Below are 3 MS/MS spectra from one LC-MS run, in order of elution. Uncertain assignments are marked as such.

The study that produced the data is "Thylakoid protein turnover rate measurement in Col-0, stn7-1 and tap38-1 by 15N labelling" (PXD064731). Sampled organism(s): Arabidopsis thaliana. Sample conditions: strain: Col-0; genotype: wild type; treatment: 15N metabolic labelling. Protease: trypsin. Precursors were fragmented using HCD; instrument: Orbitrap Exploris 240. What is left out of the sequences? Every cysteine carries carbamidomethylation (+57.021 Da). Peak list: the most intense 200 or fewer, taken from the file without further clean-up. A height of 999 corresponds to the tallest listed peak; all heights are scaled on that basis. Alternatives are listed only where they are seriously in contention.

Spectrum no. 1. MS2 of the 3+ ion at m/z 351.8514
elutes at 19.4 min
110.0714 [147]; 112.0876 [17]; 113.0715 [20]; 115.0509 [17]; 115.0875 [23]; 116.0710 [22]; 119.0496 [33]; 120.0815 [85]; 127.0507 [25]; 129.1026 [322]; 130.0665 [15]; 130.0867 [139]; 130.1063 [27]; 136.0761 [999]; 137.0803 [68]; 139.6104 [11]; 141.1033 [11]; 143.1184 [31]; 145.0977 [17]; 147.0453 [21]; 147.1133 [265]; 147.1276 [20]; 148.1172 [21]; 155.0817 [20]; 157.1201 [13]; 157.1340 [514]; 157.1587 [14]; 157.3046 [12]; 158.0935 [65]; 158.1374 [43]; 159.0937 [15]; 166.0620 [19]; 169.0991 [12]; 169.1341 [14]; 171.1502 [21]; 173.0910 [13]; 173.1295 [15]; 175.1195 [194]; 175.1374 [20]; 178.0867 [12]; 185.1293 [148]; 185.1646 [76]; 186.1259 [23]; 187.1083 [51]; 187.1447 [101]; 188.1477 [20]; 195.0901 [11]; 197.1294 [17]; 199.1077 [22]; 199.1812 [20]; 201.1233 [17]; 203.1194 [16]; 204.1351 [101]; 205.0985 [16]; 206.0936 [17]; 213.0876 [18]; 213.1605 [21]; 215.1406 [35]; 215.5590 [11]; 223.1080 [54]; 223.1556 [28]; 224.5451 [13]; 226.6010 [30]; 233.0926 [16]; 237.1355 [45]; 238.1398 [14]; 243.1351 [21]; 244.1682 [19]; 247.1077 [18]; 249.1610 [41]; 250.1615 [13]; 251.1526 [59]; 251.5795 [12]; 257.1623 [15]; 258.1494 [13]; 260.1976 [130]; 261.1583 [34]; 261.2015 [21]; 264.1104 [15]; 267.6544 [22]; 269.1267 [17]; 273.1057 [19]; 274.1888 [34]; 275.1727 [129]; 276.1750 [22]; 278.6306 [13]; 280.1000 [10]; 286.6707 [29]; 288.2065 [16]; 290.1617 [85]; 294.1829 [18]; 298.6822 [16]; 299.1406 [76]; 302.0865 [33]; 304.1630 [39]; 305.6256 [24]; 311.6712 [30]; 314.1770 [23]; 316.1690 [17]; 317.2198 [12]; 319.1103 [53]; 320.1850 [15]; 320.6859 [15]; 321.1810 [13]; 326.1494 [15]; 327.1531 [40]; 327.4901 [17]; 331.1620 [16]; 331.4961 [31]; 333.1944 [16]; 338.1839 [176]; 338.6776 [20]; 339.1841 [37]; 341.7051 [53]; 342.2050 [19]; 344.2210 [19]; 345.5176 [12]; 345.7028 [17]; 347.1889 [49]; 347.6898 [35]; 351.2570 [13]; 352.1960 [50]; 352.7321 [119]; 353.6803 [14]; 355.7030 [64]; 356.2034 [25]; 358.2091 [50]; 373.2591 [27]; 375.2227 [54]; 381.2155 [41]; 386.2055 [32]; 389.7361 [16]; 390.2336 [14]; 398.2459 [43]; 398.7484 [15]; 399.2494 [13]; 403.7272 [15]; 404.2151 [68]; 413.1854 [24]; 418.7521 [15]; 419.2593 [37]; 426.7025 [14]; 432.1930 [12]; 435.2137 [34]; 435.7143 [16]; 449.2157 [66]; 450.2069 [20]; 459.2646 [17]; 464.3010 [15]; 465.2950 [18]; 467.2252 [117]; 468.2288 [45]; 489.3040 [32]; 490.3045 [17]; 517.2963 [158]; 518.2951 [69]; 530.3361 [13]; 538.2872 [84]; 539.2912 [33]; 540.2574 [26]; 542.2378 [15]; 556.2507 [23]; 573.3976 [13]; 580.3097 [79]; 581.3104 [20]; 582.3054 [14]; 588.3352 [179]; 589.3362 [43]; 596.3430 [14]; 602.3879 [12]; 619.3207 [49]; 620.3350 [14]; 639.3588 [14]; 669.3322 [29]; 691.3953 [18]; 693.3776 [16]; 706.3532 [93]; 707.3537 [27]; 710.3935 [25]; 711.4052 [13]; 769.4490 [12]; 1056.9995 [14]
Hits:
1. ALYSTHSFK | firm, 98%
Elemental formula: C49H72N12O14 | Backbone bonds with an ion: 6 of 8
Identified fragments:
m/z 147.1133: y1
m/z 294.1829: y2
m/z 381.2155: y3
m/z 619.3207: y5
m/z 706.3532: y6
m/z 353.6803: y6++
m/z 435.2137: y7++
m/z 185.1293: b2
m/z 129.1026: y1-H2O
m/z 130.0867: y1-NH3
m/z 426.7025: y7-NH3++
m/z 157.1340: a2
m/z 326.1494: internal-STH
m/z 110.0714: immonium H
m/z 120.0815: immonium F
m/z 136.0761: immonium Y
m/z 130.1063: y1-H2O M+1
m/z 137.0803: immonium Y M+1
m/z 148.1172: y1 M+1
m/z 435.7143: y7++ M+1
m/z 707.3537: y6 M+1

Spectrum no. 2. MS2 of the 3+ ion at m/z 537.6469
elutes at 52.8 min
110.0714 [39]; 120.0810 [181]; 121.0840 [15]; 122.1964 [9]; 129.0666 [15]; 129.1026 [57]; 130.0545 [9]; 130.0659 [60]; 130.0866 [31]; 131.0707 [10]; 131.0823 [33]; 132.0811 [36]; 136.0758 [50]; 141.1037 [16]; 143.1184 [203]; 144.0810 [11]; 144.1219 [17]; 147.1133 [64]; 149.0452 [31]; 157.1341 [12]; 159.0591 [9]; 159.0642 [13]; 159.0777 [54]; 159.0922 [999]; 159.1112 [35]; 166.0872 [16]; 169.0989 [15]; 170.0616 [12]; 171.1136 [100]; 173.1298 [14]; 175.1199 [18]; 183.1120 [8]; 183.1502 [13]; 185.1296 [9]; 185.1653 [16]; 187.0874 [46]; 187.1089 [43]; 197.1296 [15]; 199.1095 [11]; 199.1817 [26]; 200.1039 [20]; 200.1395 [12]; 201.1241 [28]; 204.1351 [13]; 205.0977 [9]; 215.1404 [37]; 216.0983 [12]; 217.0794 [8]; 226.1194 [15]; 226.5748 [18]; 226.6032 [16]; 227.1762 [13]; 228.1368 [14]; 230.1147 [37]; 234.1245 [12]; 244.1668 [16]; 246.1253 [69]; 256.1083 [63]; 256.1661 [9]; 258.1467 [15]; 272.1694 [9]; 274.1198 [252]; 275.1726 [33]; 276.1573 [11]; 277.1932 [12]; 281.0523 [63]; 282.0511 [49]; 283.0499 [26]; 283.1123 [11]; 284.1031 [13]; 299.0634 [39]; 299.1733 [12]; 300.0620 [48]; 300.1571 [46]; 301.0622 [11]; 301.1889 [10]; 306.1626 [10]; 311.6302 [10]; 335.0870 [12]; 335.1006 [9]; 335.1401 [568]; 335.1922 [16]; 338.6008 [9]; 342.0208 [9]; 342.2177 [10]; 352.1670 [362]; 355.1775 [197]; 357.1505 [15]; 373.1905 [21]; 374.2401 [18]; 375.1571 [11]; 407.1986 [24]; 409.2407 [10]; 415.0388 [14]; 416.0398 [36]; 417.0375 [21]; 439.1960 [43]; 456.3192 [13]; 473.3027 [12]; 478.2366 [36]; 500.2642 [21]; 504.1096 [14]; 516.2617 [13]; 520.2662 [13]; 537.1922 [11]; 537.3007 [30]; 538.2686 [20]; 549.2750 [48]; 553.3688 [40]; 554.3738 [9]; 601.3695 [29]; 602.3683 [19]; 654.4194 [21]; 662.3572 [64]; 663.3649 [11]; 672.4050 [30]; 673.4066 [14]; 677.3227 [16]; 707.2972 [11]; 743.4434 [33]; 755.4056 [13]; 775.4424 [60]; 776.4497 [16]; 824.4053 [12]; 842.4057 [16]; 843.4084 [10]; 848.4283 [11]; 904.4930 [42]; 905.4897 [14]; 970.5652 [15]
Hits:
1. SAAVAGALGGLAAGAVVAGK | good, 90%
Elemental formula: C70H123N21O22 | Backbone bonds with an ion: 11 of 19
Identified fragments:
m/z 147.1133: y1
m/z 204.1351: y2
m/z 275.1726: y3
m/z 374.2401: y4
m/z 601.3695: y7
m/z 301.1889: y7++
m/z 672.4050: y8
m/z 743.4434: y9
m/z 970.5652: y12
m/z 159.0777: b2
m/z 230.1147: b3
m/z 755.4056: b10
m/z 129.1026: y1-H2O
m/z 130.0866: y1-NH3
m/z 187.1089: y2-NH3
m/z 258.1467: y3-NH3
m/z 131.0823: a2
m/z 602.3683: y7 M+1
m/z 673.4066: y8 M+1
Likely co-fragmented peptide: GLEILAAMEK, charge 2, m/z 537.80; its peaks: b2 171.1136, y2 276.1573, b3 300.1571, y3 407.1986, y4 478.2366, y5 549.2750, y6 662.3572, y7 775.4424

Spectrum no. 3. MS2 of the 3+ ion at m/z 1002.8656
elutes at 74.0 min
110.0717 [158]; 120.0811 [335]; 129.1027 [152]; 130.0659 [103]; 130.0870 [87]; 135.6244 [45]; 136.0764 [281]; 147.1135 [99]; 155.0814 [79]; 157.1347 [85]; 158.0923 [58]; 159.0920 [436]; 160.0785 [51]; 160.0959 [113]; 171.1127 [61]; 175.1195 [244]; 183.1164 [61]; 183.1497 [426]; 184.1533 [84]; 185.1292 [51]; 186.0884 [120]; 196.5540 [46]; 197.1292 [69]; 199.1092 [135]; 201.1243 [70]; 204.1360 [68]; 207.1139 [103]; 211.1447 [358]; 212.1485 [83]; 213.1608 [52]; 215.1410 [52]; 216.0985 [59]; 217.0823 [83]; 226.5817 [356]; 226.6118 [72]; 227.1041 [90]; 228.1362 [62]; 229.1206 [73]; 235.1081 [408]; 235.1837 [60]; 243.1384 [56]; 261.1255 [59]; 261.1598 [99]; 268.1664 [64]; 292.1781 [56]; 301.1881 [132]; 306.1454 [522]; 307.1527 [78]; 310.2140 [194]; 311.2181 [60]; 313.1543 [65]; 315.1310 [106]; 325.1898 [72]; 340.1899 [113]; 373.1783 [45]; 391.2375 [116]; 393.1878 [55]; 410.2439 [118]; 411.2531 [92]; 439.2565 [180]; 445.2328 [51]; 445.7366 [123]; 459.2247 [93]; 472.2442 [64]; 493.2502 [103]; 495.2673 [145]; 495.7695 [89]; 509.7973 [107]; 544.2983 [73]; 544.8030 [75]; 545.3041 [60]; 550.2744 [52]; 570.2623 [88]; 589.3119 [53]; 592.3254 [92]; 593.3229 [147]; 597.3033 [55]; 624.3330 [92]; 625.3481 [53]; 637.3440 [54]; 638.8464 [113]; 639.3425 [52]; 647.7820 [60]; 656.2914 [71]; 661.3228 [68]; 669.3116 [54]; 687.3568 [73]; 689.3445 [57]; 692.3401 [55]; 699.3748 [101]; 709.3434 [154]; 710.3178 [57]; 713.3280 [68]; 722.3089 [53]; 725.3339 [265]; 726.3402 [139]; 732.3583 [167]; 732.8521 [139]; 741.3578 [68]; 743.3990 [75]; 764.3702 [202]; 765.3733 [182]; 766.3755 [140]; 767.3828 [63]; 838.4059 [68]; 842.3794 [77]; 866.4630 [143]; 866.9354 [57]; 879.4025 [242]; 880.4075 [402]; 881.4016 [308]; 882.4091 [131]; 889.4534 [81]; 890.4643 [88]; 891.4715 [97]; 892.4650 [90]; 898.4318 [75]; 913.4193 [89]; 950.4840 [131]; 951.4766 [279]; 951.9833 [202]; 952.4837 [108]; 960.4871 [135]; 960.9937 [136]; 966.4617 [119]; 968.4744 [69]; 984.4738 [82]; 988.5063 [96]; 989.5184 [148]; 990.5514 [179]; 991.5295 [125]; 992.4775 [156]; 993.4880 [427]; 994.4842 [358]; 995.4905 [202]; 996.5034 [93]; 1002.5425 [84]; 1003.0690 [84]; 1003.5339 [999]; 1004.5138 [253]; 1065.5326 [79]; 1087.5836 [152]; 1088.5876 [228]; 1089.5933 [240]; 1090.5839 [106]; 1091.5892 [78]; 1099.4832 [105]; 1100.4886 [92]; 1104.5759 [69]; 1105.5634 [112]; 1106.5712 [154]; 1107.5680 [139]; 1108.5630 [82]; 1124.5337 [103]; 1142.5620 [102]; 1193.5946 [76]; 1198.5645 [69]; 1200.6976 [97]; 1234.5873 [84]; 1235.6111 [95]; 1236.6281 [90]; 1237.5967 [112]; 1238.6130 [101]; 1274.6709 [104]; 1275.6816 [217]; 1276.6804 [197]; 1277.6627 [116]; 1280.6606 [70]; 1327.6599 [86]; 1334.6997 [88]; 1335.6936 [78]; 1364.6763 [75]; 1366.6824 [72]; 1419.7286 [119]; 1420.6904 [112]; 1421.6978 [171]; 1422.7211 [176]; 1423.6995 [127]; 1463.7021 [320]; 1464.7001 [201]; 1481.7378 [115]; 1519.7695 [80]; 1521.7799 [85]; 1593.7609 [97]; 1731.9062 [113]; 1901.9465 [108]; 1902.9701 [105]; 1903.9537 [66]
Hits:
1. EFDVVIWVVVSKDSQFEGIQDQILGR | tentative, 60%
Identified fragments:
m/z 175.1195: y1
m/z 1275.6816: y11
m/z 960.4871: y17++
m/z 889.4534: b7
m/z 988.5063: b8
m/z 1087.5836: b9
m/z 1731.9062: b15
m/z 866.4630: b15++
m/z 1004.5138: b17++
m/z 158.0923: y1-NH3
m/z 1901.9465: y17-H2O
m/z 951.4766: y17-H2O++
m/z 120.0811: immonium F
m/z 159.0920: immonium W
m/z 160.0959: immonium W M+1
m/z 890.4643: b7 M+1
m/z 891.4715: b7 M+2
m/z 951.9833: y17-H2O++ M+1
m/z 952.4837: y17-H2O++ M+2
m/z 960.9937: y17++ M+1
m/z 1276.6804: y11 M+1